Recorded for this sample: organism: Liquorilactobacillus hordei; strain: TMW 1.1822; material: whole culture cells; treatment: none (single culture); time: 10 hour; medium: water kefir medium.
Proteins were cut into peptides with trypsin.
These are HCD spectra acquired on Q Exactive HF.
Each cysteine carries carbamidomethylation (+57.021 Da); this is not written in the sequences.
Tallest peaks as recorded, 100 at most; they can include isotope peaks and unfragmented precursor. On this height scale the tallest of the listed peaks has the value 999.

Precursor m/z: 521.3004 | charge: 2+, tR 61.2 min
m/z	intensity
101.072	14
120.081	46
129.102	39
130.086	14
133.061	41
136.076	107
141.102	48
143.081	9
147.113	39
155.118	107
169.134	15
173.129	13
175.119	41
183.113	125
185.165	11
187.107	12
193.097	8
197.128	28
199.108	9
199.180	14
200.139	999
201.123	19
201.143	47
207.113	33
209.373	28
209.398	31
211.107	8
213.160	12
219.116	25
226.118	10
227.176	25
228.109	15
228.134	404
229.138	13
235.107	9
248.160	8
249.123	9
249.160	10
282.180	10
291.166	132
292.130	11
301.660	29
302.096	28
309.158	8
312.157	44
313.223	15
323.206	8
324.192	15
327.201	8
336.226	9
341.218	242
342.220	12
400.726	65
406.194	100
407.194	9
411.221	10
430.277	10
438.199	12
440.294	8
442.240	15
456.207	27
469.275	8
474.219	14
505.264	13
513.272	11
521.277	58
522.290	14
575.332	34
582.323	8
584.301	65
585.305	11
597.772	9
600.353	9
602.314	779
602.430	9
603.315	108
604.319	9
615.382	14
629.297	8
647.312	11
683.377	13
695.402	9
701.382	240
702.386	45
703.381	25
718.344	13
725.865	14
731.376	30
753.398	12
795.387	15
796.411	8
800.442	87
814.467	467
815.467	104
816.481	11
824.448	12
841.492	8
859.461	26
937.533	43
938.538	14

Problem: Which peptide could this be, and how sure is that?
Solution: NILVPVDGSK (prob. 0.99)

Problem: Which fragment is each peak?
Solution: 147.113 = y1, 291.166 = y3, 406.194 = y4, 505.264 = y5, 602.314 = y6, 301.660 = y6++, 701.382 = y7, 814.467 = y8, 228.134 = b2, 341.218 = b3, 129.102 = y1-H2O, 130.086 = y1-NH3, 584.301 = y6-H2O, 683.377 = y7-H2O, 211.107 = b2-NH3, 323.206 = b3-H2O, 324.192 = b3-NH3, 200.139 = a2, 313.223 = a3, 169.134 = int(VP-CO), 185.165 = int(LV-CO), 197.128 = int(VP), 199.180 = int(IL-CO), 213.160 = int(LV), 227.176 = int(IL), 312.157 = int(PVD), 411.221 = int(VPVD), 456.207 = int(PVDGS), 201.143 = a2 iso1, 229.138 = b2 iso1, 342.220 = b3 iso1, 407.194 = y4 iso1, 585.305 = y6-H2O iso1, 603.315 = y6 iso1, 604.319 = y6 iso2, 702.386 = y7 iso1, 815.467 = y8 iso1

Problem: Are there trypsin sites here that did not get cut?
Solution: None were missed.